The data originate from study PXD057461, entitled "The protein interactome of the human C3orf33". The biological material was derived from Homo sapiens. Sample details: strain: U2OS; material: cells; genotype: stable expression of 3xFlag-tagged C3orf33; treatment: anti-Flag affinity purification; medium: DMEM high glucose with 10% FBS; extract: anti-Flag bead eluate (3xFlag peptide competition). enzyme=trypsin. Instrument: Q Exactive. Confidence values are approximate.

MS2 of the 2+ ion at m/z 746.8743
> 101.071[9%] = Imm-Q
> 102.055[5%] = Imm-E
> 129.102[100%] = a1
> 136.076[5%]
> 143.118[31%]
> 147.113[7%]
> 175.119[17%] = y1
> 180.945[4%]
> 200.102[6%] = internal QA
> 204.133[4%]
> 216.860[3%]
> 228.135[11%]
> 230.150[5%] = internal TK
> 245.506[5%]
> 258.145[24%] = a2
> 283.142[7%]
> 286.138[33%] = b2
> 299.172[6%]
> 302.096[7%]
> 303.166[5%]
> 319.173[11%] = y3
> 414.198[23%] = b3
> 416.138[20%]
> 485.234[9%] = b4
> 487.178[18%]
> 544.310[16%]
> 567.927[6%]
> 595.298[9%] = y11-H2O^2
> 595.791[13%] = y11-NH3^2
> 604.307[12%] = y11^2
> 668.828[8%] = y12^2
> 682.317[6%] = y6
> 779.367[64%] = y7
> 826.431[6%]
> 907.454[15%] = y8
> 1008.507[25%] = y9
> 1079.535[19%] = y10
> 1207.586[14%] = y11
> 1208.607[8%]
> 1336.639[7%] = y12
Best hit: [Carbamidomethyl]-VEQATKPSFESGR
Reliability: good, 85%
Other contenders: anything else (speculative, 15%)
Chemical formula: C63H101N19O23
Share of listed intensity explained: 72%
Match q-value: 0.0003
From protein: RNA-binding motif protein, X chromosome (RBMX, P38159)
Protein positions: 81-93
Organism: Homo sapiens